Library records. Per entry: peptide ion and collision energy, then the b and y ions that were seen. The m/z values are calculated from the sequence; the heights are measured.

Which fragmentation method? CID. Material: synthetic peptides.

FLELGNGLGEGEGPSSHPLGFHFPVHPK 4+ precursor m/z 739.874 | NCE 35
244.166 (1) y2
261.160 (8) b2
355.859 (1) y9+++
390.202 (10) b3
431.240 (1) y7++
503.286 (7) b4
560.308 (2) b5
561.963 (5) y15+++
577.346 (5) y5
580.970 (15) y16+++
623.985 (1) y17+++
638.353 (4) y11++
642.992 (12) y18+++
674.351 (2) b6
705.013 (40) y20+++
706.883 (2) y12++
724.414 (3) y6
731.372 (9) b7
750.399 (1) y13++
761.715 (20) y22+++
793.915 (6) y14++
799.729 (17) y23+++
818.737 (87) y24+++
826.401 (2) b24+++
842.441 (14) y15++
844.456 (2) b8
856.431 (60) y25+++
861.473 (1) y7
870.952 (14) y16++
899.445 (100) y26+++
901.478 (1) b9
905.110 (3) b26+++
935.473 (2) y17++
937.140 (3) y27+++
937.461 (5) b27+++
963.984 (11) y18++
1028.505 (1) y19++
1030.520 (2) b10
1057.016 (8) y20++
1199.090 (1) y23++
1216.584 (2) b12

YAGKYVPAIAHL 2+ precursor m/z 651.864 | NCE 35
235.108 (4) b2
269.161 (21) y2
292.129 (3) b3
340.198 (14) y3
341.682 (3) b6++
420.224 (16) b4
425.727 (1) b8++
442.255 (1) y8++
453.282 (5) y4
482.269 (7) b9++
506.303 (6) y9++
517.787 (7) b10++
524.319 (8) y5
534.814 (50) y10++
570.332 (21) y11++
583.287 (27) b5
586.317 (100) b11++
621.372 (92) y6
682.356 (50) b6
720.440 (46) y7
779.409 (4) b7
850.446 (7) b8
883.504 (80) y8
963.530 (26) b9
1011.599 (2) y9
1034.567 (67) b10
1068.620 (7) y10
1139.657 (2) y11

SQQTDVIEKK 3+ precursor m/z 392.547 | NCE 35
138.108 (2) y2++
147.113 (5) y1
216.098 (33) b2
259.171 (9) y4++
275.208 (13) y2
308.705 (53) y5++
344.156 (6) b3
366.219 (7) y6++
404.250 (11) y3
416.742 (19) y7++
445.204 (4) b4
480.772 (100) y8++
515.264 (4) b9++
517.334 (17) y4
544.801 (9) y9++
560.231 (17) b5
616.403 (4) y5
659.299 (6) b6
731.430 (1) y6
772.384 (1) b7

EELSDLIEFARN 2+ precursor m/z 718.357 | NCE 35
259.092 (4) b2
289.162 (16) y2
360.199 (18) y3
372.177 (3) b3
375.201 (6) y6++
459.209 (2) b4
489.256 (2) y8++
507.267 (45) y4
532.772 (3) y9++
574.235 (9) b5
589.314 (9) y10++
636.310 (100) y5
652.330 (43) b11++
653.836 (10) y11++
687.320 (35) b6
749.394 (41) y6
800.404 (28) b7
862.478 (18) y7
929.446 (17) b8
977.505 (15) y8
1064.537 (21) y9
1076.515 (11) b9
1147.552 (17) b10
1177.621 (9) y10
1303.653 (8) b11